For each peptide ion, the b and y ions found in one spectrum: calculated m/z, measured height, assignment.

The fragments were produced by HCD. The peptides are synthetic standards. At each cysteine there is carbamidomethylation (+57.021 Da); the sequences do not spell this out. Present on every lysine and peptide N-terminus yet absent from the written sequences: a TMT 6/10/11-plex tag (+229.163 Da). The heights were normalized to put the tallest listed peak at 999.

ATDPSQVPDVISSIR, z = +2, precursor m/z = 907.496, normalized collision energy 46
mz[175.12]=450 = y1 / mz[288.20]=70 = y2 / mz[301.21]=480 = b1 / mz[375.24]=50 = y3 / mz[402.26]=200 = b2 / mz[462.27]=80 = y4 / mz[517.28]=999 = b3 / mz[575.35]=40 = y5 / mz[614.33]=30 = b4 / mz[674.42]=330 = y6 /
mz[701.37]=90 = b5 / mz[789.45]=10 = y7 / mz[829.43]=140 = b6 / mz[886.50]=60 = y8 / mz[928.49]=30 = b7 / mz[985.57]=10 = y9 / mz[1140.57]=10 = b9 / mz[1297.71]=40 = y12

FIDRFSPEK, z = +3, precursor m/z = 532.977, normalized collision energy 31
mz[301.69]=490 = y3 2+ / mz[345.21]=120 = y4 2+ / mz[376.28]=330 = y1 / mz[377.24]=140 = b1 / mz[381.23]=500 = b4 2+ / mz[454.76]=80 = b5 2+ / mz[490.32]=160 = b2 / mz[496.79]=799 = y6 2+ / mz[498.28]=240 = b6 2+ / mz[505.32]=270 = y2 /
mz[546.81]=20 = b7 2+ / mz[554.30]=40 = y7 2+ / mz[602.37]=999 = y3 / mz[605.35]=509 = b3 / mz[610.85]=130 = y8 2+ / mz[611.33]=260 = b8 2+ / mz[689.40]=270 = y4 / mz[836.47]=270 = y5 / mz[995.55]=30 = b6

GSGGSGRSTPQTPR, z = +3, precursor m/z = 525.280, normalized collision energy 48
mz[175.12]=769 = y1 / mz[272.17]=723 = y2 / mz[287.19]=149 = b1 / mz[299.67]=138 = y5 2+ / mz[373.22]=253 = y3 / mz[374.22]=264 = b2 / mz[394.71]=287 = b7 2+ / mz[431.25]=356 = b3 / mz[438.23]=115 = b8 2+ / mz[488.27]=574 = b4 /
mz[488.75]=746 = b9 2+ / mz[500.27]=57 = y9 2+ / mz[501.28]=230 = y4 / mz[537.28]=92 = b10 2+ / mz[572.30]=34 = y11 2+ / mz[575.30]=402 = b5 / mz[598.33]=999 = y5 / mz[600.81]=34 = y12 2+ / mz[601.31]=241 = b11 2+ / mz[632.32]=276 = b6 /
mz[644.32]=46 = y13 2+ / mz[699.38]=172 = y6 / mz[700.36]=115 = b13 2+ / mz[786.41]=321 = y7 / mz[788.42]=34 = b7

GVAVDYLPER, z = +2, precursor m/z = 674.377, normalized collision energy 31
mz[175.12]=260 = y1 / mz[287.19]=60 = b1 / mz[386.26]=120 = b2 / mz[401.21]=100 = y3 / mz[457.30]=100 = b3 / mz[514.30]=30 = y4 / mz[556.37]=70 = b4 / mz[671.39]=999 = b5 / mz[677.36]=959 = y5 / mz[792.39]=60 = y6 /
mz[834.46]=250 = b6 / mz[891.46]=50 = y7 / mz[947.54]=340 = b7 / mz[962.49]=140 = y8 / mz[1061.56]=50 = y9 / mz[1173.64]=140 = b9

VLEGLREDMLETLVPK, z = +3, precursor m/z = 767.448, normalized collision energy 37
mz[237.17]=50 = y2 2+ / mz[329.24]=90 = b1 / mz[376.28]=110 = y1 / mz[442.32]=40 = b2 / mz[449.29]=30 = b6 2+ / mz[473.33]=999 = y2 / mz[513.81]=10 = b7 2+ / mz[571.32]=330 = b8 2+ / mz[572.40]=110 = y3 / mz[628.39]=20 = b4 /
mz[636.84]=50 = b9 2+ / mz[685.48]=40 = y4 / mz[693.39]=50 = b10 2+ / mz[741.47]=40 = b5 / mz[757.91]=180 = b11 2+ / mz[786.53]=40 = y5 / mz[808.43]=230 = b12 2+ / mz[864.97]=210 = b13 2+ / mz[865.49]=230 = y13 2+ / mz[897.57]=10 = b6 /
mz[914.51]=170 = b14 2+ / mz[930.01]=20 = y14 2+ / mz[986.55]=90 = y15 2+ / mz[1028.66]=10 = y7 / mz[1141.64]=20 = b8 / mz[1159.70]=40 = y8 / mz[1514.81]=10 = b11 / mz[1615.86]=10 = b12 / mz[1728.94]=20 = b13 / mz[1729.97]=20 = y13 /
mz[1828.01]=20 = b14

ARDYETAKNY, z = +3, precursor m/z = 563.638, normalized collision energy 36
mz[182.08]=121 = y1 / mz[229.16]=110 = b2 2+ / mz[286.67]=999 = b3 2+ / mz[296.12]=143 = y2 / mz[301.21]=55 = b1 / mz[368.20]=66 = b4 2+ / mz[432.72]=472 = b5 2+ / mz[483.25]=187 = b6 2+ / mz[518.77]=176 = b7 2+ / mz[572.34]=187 = b3 /
mz[653.38]=560 = y3 / mz[697.40]=241 = b8 2+ / mz[724.42]=549 = y4 / mz[735.40]=77 = b4 / mz[825.47]=736 = y5 / mz[864.44]=165 = b5 / mz[954.51]=198 = y6 / mz[965.49]=176 = b6 / mz[1036.53]=285 = b7 / mz[1117.57]=340 = y7 /
mz[1232.60]=88 = y8